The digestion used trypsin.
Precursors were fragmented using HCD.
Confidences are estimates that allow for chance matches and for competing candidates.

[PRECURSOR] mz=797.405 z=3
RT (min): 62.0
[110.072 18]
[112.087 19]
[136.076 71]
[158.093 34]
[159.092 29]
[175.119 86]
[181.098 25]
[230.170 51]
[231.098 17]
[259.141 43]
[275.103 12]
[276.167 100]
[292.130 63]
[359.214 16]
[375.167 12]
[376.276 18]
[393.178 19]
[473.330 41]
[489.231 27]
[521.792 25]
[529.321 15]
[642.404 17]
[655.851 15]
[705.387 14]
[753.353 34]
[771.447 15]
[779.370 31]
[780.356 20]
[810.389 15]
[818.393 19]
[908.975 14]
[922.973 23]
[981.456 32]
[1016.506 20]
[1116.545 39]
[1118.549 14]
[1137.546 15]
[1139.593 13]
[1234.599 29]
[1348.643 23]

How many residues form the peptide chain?
It has 19 residues.

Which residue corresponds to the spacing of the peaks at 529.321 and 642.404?
The gap comes to 113.083. The residue that fits is leucine or isoleucine (L/I), residue mass 113.084.

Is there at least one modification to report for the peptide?
Yes, the following: a TMT 6/10/11-plex tag on the N-terminus.

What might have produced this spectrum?
(+229.16)-ELGLERDNPGVYSGQWQGR [99%]

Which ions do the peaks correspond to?
Imm-R-NH3 (112.087), Imm-Y (136.076), y1-NH3 (158.093), Imm-W (159.092), y1 (175.119), intact tag (230.170), b1 (359.214), b7²⁺ (521.792), b3 (529.321), b4 (642.404), b10²⁺ (655.851), b11²⁺ (705.387), b5 (771.447), y14²⁺ (810.389), y7 (818.393), b15²⁺ (922.973), y8 (981.456), y18²⁺ (1016.506), y10 (1137.546), b8-NH3 (1139.593), y11 (1234.599), y12 (1348.643)

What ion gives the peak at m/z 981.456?
At m/z 981.456: y8, corresponding to the last 8 residues (YSGQWQGR), charge 1+.

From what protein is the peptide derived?
aldehyde dehydrogenase (NAD(+)) (Aldh7A1, Q8SXQ1), residues 42 to 60.